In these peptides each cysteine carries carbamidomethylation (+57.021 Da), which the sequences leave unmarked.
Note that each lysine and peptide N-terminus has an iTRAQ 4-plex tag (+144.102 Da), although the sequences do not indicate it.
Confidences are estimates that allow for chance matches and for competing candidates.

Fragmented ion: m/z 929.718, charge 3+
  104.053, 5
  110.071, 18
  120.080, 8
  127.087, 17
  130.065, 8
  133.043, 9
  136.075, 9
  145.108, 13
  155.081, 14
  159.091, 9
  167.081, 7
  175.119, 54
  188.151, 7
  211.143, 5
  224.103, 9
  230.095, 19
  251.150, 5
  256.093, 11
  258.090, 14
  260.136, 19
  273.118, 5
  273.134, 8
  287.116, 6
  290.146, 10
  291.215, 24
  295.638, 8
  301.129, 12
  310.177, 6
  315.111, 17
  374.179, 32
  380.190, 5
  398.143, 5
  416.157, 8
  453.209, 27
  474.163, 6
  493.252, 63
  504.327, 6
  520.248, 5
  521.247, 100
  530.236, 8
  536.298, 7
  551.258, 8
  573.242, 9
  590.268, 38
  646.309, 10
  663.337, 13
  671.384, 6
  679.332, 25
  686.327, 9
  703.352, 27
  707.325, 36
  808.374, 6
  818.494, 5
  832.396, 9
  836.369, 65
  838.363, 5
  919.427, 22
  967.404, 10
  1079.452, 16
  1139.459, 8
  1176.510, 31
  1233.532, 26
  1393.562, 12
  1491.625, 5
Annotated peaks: 175.119 y1 +R, 290.146 y2 +D, 453.209 y3 +Y, 590.268 y4 +H, 295.638 y4^2, 703.352 y5 +I, 832.396 y6 +E, 919.427 y7 +S, 1079.452 y8 +C, 1176.510 y9 +P, 1233.532 y10 +G, 1393.562 y11 +C, 260.136 b1 +D, 374.179 b2 +N, 521.247 b3 +F, 707.325 b4 +W, 836.369 b5 +E, 967.404 b6 +M, 1139.459 b8 +GD, 273.118 y2-NH3, 573.242 y4-NH3, 686.327 y5-NH3, 493.252 a3, 679.332 a4, 808.374 a5, 127.087 int. GP-CO, 155.081 int. GP, 230.095 int. PC-CO, 251.150 int. IH, 258.090 int. PC, 273.134 int. HY-CO, 301.129 int. HY, 315.111 int. GPC, 380.190 int. EIH, 416.157 int. HYD, 474.163 int. PCSE, 104.053 immonium M, 110.071 immonium H, 120.080 immonium F, 133.043 immonium C(cam), 136.075 immonium Y, 159.091 immonium W, 145.108 tag ion
First choice: DNFWEMGDTGPCGPCSEIHYDR (0.99)
Modified residues: only the fixed ones | Molecular formula: C115[13C]3H167N32[15N]O40S3 | Theoretical neutral mass: 2786.1281 Da | Protein's organism: Mus musculus | Order not fixed by the main ion series: G7-D8, T9-P11

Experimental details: Organism: Mus musculus. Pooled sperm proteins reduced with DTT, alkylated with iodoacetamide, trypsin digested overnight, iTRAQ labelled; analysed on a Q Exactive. Recorded for this sample: material: sperm; itraq mix: Cmtm4 knockout and wild type. The sample was digested using trypsin. The mass spectrometer was Q Exactive.